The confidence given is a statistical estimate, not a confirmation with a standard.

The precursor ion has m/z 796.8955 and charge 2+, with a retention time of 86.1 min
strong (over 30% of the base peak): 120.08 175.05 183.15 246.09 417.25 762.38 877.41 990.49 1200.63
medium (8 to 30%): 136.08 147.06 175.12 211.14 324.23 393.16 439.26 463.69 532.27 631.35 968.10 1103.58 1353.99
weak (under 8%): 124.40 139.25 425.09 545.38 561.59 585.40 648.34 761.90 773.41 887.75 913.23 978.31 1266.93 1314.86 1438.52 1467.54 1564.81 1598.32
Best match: [Carbamyl]-MAFPLLDMVDLER (prob. 99%)
Precursor mass error: +1.6 ppm
Bond coverage: 11 of 12
From protein: Haloacid dehalogenase-like hydrolase domain-containing 5 (HDHD5, Q9BXW7)
Location: 162-174
Observed mass: 1591.776 Da
Order not fixed by the main ion series: L11-E12
Annotated peaks: immonium F = 120.08; a1 = 147.06; b1 = 175.05; y1 = 175.12; int(PL-CO) = 183.15; int(PL) = 211.14; b2 = 246.09; int(PLL) = 324.23; b3 = 393.16; y3 = 417.25; int(PLLD) = 439.26; y4 = 532.27; y5 = 631.35; y6 = 762.38; y7 = 877.41; y8 = 990.49; y9 = 1103.58; y10 = 1200.63

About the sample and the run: The sample was obtained from Homo sapiens. Sample conditions: clinical group: histologically normal; time: adult; material: monocytes; extract: basic reversed-phase peptide fractionation; method: basic reversed-phase fractionation, LTQ Orbitrap Elite; fraction: 03. The protein sample was treated with trypsin for digestion. Fragmentation used: HCD.